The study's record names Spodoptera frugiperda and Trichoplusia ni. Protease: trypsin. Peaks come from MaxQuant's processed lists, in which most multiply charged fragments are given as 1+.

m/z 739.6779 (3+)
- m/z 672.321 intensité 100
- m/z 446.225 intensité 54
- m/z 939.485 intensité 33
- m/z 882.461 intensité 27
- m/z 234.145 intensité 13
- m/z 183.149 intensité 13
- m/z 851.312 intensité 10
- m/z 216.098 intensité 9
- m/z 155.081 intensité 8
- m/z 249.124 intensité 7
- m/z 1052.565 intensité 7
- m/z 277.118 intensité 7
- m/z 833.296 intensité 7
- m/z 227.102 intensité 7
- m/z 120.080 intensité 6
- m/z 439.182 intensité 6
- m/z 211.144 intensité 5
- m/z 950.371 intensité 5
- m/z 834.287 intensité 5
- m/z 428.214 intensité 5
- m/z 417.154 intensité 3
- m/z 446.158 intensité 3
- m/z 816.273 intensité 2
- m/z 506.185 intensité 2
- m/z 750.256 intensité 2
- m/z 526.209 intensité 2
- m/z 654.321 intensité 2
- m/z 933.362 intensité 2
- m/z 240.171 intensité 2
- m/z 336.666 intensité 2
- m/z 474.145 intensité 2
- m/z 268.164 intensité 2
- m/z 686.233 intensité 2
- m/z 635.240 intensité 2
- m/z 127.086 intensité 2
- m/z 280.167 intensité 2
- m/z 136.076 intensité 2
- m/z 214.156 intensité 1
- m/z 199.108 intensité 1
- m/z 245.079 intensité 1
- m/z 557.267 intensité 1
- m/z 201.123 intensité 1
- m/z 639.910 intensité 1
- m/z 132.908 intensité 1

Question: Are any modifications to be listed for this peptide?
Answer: Nope.

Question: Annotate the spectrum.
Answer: 672.321 y6; 446.225 y4; 939.485 y9; 882.461 y8; 234.145 y2; 183.149 int PI-28; 851.312 b7; 216.098 int SQ; 155.081 int GP; 249.124 a2; 1052.565 y10; 277.118 b2; 833.296 b7-18; 227.102 int PE; 120.080 imm. F; 439.182 int PEPD; 211.144 int PI; 950.371 b8; 834.287 b7-17; 428.214 y4-18; 506.185 b4; 750.256 b6; 654.321 y6-18; 933.362 b8-17; 336.666 y6^2; 474.145 int NDED; 268.164 int LGP; 635.240 b5; 127.086 int GP-28; 199.108 int PE-28; 245.079 int DE; 557.267 y5-18; 201.123 int TV

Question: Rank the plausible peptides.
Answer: FENDEDTVSQLGPIPEPDSK (confidence 0.99)

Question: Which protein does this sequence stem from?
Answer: Uncharacterized protein LOC113493835 (LOC113493835, A0A7E5VHI4, Trichoplusia ni), residues 961 to 980.

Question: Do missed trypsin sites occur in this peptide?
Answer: None.

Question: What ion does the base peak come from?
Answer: The ion y6 accounts for m/z 672.321: the last 6 residues (PEPDSK), charge 1+.

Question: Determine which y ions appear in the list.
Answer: y2, y4, y6, y8, y9 and y10.